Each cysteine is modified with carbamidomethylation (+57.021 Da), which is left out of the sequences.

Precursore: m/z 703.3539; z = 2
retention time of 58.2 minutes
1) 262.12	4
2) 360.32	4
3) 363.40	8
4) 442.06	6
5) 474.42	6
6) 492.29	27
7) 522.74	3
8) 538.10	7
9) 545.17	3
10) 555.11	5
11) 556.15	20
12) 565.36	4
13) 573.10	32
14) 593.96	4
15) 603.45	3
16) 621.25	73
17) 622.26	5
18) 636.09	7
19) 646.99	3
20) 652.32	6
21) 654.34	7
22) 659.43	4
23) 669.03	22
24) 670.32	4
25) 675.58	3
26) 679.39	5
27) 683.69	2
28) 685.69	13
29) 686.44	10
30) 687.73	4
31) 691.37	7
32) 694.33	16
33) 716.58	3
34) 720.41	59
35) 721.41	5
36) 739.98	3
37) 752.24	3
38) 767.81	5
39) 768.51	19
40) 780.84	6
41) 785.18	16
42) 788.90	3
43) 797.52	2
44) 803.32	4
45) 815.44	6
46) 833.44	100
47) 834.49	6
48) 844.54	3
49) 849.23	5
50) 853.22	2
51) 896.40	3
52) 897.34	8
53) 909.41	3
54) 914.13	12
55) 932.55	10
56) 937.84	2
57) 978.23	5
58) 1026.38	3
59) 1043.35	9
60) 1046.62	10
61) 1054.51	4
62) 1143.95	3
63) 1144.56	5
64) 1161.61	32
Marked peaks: y2 at 262.12; y3 at 363.40; y4 at 492.29; y5 at 621.25; y6 at 720.41; y7 at 833.44; y8 at 932.55; y9 at 1046.62; y10 at 1161.61; b3 at 360.32; b5 at 573.10; b7 at 785.18; b9 at 1043.35; y7-H2O at 815.44; b5-NH3 at 556.15; b7-NH3 at 768.51; b8-H2O at 896.40; p-H2O++ at 694.33; y5 isotope at 622.26; y6 isotope at 721.41; y7 isotope at 834.49
Putative IDs: {"LMDNVLVEETSR": "almost certain"}
Modifications: none | Theoretical neutral mass: 1404.6919 Da | Precursor mass error: +1.0 ppm | Explained intensity: 67% | Species: Nephila pilipes | Observed mass: 1404.693 Da | Order not shown by the fragments: L1-M2, S11-R12

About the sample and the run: Source organism: Nephila pilipes. Proteomic characterisation of dragline silk from the orb-weaver spider Nephila pilipes. Three silk samples were each analysed in three repeated injections; there are no experimental groups. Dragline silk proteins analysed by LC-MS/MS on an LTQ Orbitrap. Experimental condition: material: dragline silk. enzyme=trypsin. The experiment used LTQ Orbitrap as its mass spectrometer. Fragments were measured at unit resolution, so match them within 0.5 m/z.